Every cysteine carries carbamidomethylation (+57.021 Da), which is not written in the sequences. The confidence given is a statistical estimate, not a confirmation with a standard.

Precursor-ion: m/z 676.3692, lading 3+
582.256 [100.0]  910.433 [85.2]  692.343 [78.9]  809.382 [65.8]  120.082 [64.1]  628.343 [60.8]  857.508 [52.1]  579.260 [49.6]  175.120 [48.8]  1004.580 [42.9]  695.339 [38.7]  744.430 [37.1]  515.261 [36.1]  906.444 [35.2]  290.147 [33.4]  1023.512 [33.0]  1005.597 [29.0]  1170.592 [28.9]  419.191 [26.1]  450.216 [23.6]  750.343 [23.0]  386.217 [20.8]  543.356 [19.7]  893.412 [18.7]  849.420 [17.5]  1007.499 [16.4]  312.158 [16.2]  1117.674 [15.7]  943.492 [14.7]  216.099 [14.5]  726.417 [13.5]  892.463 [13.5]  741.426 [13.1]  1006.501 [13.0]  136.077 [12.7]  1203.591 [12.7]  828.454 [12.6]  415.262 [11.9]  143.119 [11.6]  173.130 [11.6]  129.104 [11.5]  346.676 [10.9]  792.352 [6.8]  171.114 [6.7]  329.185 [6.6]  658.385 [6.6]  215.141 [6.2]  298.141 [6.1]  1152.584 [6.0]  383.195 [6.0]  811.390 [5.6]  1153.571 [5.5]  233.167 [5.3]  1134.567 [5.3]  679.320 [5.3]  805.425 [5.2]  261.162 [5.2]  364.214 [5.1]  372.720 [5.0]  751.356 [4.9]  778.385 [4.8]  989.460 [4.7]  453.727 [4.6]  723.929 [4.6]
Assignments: 120.082 = imm F; 136.077 = imm Y; 175.120 = y1; 215.141 = internal-TL; 216.099 = internal-TN; 233.167 = internal-LF-CO; 261.162 = internal-LF; 290.147 = y2; 329.185 = internal-LTN; 372.720 = b7²⁺; 419.191 = y3; 543.356 = b5; 582.256 = y4; 695.339 = y5; 726.417 = b7-H2O; 744.430 = b7; 792.352 = y6-NH3; 809.382 = y6; 857.508 = b8; 893.412 = y7-NH3; 910.433 = y7; 1004.580 = b9; 1006.501 = y8-NH3; 1007.499 = y8-NH3 M+1; 1023.512 = y8; 1117.674 = b10; 1152.584 = y9-H2O; 1153.571 = y9-NH3; 1170.592 = y9
Proposed sequence: KSTLINSLFLTNLYEDR (99%)
Modified residues: none | Matched intensity: 58% | Bond coverage: 11 of 16 | From protein: Septin-1 (SEPTIN1, Q8WYJ6) | Precursor neutral mass: 2026.086 Da | Order taken from the database: K1-I5, N6-S7
Looks chimeric with: APVDFGYVGIDSILEQM[+15.9949]R (3+, m/z 676.01): 383.195 = b4; 450.216 = y3; 579.260 = y4; 692.343 = y5; 805.425 = y6; 849.420 = b8; 892.463 = y7; 906.444 = b9

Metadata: This sample is of Homo sapiens origin. For these spectra the fragmentation method was HCD.